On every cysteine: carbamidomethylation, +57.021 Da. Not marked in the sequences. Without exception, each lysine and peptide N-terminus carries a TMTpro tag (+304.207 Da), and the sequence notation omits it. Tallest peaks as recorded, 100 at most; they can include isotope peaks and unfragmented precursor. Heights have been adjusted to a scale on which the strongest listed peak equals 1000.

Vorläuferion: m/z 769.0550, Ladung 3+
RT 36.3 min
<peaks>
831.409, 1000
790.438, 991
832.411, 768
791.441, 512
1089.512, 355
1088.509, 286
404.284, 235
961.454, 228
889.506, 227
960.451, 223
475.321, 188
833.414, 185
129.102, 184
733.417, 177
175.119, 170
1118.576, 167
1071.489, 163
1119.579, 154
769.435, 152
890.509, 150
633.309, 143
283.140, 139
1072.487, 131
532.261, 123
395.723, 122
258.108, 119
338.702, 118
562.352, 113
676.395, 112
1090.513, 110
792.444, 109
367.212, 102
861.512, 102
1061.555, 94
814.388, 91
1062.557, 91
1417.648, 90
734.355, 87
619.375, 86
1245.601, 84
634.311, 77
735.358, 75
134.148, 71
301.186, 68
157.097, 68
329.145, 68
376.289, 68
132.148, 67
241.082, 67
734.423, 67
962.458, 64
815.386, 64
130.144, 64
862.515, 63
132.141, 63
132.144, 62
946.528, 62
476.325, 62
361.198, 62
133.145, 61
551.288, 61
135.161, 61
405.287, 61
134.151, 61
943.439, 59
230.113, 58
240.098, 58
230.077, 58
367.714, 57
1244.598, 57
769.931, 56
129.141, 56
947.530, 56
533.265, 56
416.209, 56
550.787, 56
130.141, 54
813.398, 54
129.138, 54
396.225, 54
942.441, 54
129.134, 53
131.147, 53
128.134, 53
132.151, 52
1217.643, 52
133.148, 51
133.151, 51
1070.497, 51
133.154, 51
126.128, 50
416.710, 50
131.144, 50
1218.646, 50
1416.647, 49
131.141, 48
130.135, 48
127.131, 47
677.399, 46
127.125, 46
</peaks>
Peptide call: VASGGGGVGDGVQEPTTGNWR
Probability correct: 0.99
Close rivals: none found
Explained intensity: 91%
Bond coverage: 19 of 20
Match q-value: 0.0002
Neutral mass: 2304.143 Da
Stretches of unproven order: G18-N19
Annotation: 175.119 [y1], 361.198 [y2], 532.261 [y4], 633.309 [y5], 734.355 [y6], 831.409 [y7], 416.209 [y7^2], 960.451 [y8], 1088.509 [y9], 1244.598 [y11], 1416.647 [y13], 404.284 [b1], 475.321 [b2], 562.352 [b3], 619.375 [b4], 676.395 [b5], 733.417 [b6], 790.438 [b7], 889.506 [b8], 946.528 [b9], 1061.555 [b10], 1118.576 [b11], 1217.643 [b12], 813.398 [y7-18], 814.388 [y7-17], 942.441 [y8-18], 943.439 [y8-17], 1070.497 [y9-18], 1071.489 [y9-17], 376.289 [a1], 861.512 [a8], 129.102 [int. GV-28], 157.097 [int. GV], 230.077 [int. GDG], 230.113 [int. QE-28], 240.098 [int. QE-18], 258.108 [int. QE], 329.145 [int. GVGD], 126.128 [reporter ion], 127.125 [reporter ion], 127.131 [reporter ion], 128.134 [reporter ion], 129.134 [reporter ion], 129.138 [reporter ion], 129.141 [reporter ion], 130.135 [reporter ion], 130.141 [reporter ion], 130.144 [reporter ion], 131.141 [reporter ion], 131.144 [reporter ion], 131.147 [reporter ion], 132.141 [reporter ion], 132.144 [reporter ion], 132.148 [reporter ion], 132.151 [reporter ion], 133.145 [reporter ion], 133.148 [reporter ion], 133.151 [reporter ion], 133.154 [reporter ion], 134.148 [reporter ion], 134.151 [reporter ion], 135.161 [reporter ion], 405.287 [b1 M+1], 416.710 [y7^2 M+1], 476.325 [b2 M+1], 533.265 [y4 M+1], 634.311 [y5 M+1], 677.399 [b5 M+1], 734.423 [b6 M+1], 735.358 [y6 M+1], 791.441 [b7 M+1], 792.444 [b7 M+2], 815.386 [y7-17 M+1], 832.411 [y7 M+1], 833.414 [y7 M+2], 862.515 [a8 M+1], 890.509 [b8 M+1], 947.530 [b9 M+1], 961.454 [y8 M+1], 962.458 [y8 M+2], 1062.557 [b10 M+1], 1072.487 [y9-17 M+1], 1089.512 [y9 M+1], 1090.513 [y9 M+2], 1119.579 [b11 M+1], 1218.646 [b12 M+1], 1245.601 [y11 M+1]

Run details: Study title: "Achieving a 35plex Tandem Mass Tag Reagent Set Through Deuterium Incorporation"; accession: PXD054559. The sample was prepared from Homo sapiens. Conditions of this sample: material: cells. Proteolytic enzyme: trypsin. The method of fragmentation was HCD.